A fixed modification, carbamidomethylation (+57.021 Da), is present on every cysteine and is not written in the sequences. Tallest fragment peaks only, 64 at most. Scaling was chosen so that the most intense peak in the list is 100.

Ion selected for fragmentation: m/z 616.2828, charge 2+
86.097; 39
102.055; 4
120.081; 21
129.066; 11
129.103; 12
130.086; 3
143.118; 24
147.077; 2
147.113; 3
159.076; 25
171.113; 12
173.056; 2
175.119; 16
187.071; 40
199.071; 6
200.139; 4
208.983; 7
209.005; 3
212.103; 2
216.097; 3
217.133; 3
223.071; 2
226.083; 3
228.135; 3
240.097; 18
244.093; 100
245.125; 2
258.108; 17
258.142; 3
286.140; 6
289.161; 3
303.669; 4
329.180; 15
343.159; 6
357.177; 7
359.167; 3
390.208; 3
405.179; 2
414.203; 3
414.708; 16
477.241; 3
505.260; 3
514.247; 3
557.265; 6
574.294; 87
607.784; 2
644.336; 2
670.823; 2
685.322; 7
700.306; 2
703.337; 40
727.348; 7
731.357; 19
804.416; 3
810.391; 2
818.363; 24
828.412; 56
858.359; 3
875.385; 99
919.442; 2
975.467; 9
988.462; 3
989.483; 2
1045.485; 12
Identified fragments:
ion	m/z
L/I immonium	86.097
E immonium	102.055
int. AG	129.066
int. GL-28	143.118
a2	159.076
int. GL	171.113
int. GD	173.056
y1	175.119
b2	187.071
a3	216.097
b3-18	226.083
int. GLG	228.135
b3	244.093
int. LGD	286.140
y2	289.161
a4	329.180
int. GLGD	343.159
b4	357.177
y3	390.208
b5	414.203
y4	477.241
y10-18^2	514.247
y5-17	557.265
y5	574.294
y6-18	685.322
y6	703.337
y7	818.363
y8-17	858.359
y8	875.385
y9	988.462
y10	1045.485
Candidate: DAGLGDEPSTNR
Certainty: 99%
Intensity explained: 71%
Bonds covered: 10 of 11
Neutral mass: 1230.551 Da

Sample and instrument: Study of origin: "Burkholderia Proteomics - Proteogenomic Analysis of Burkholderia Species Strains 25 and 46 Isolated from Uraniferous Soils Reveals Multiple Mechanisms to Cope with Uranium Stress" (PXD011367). Sample source (organism): Burkholderia sp. H5.7(2011). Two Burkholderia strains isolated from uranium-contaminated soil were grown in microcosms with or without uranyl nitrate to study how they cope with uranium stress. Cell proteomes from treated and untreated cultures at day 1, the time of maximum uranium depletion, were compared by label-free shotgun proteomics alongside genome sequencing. Sample conditions: strain: SRS-46; genome: SAMN08567954; material: cells; treatment: uranyl nitrate; dose: 1000 µM uranium; time: 1 day; medium: 4 M medium with 0.04% yeast extract. The digesting enzyme was trypsin. The peptides were measured on Q Exactive.